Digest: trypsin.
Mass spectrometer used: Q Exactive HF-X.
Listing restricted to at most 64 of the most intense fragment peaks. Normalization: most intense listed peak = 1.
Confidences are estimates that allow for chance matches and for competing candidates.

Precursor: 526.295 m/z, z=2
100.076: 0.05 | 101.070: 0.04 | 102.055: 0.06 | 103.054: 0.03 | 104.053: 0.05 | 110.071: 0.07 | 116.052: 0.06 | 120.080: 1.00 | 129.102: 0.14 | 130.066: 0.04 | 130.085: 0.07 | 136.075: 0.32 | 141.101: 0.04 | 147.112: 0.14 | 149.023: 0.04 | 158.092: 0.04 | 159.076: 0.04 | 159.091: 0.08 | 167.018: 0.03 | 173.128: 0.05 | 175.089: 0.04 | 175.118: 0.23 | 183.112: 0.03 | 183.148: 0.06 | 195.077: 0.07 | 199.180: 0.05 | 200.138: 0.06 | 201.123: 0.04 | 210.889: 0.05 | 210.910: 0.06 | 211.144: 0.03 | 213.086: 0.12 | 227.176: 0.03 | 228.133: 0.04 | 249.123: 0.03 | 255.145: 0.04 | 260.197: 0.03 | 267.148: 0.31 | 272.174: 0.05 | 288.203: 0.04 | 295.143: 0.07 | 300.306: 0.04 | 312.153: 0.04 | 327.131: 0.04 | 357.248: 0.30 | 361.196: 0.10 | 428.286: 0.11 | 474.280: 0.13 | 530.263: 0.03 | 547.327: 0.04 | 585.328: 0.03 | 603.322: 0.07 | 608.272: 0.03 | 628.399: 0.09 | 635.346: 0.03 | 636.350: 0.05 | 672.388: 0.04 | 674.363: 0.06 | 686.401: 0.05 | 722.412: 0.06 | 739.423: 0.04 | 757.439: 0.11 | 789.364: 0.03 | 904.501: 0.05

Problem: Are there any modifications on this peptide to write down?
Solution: No.

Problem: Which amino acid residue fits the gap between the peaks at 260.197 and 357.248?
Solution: They sit 97.051 apart, and that matches proline (P) (residue mass 97.053).

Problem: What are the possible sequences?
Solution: {"FFETVAPLK": 0.99}

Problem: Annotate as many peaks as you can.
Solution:
147.11,y1 +K
260.20,y2 +L
357.25,y3 +P
428.29,y4 +A
628.40,y6 +TV
757.44,y7 +E
904.50,y8 +F
295.14,b2 +FF
129.10,y1-18
130.09,y1-17
739.42,y7-18
267.15,a2
173.13,TV-28 internal
183.11,TV-18 internal
183.15,PL-28 internal
201.12,TV internal
211.14,PL internal
102.06,imm E
120.08,imm F

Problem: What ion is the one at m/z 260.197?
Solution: m/z: 260.197 | Ion: y2 | Description: the last 2 residues (LK), charge 1+

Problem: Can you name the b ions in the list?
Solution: b2.

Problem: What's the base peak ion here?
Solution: The m/z 120.080 peak is imm F, meaning the immonium ion of phenylalanine.

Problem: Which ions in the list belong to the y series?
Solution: y1, y2, y3, y4, y6, y7 and y8.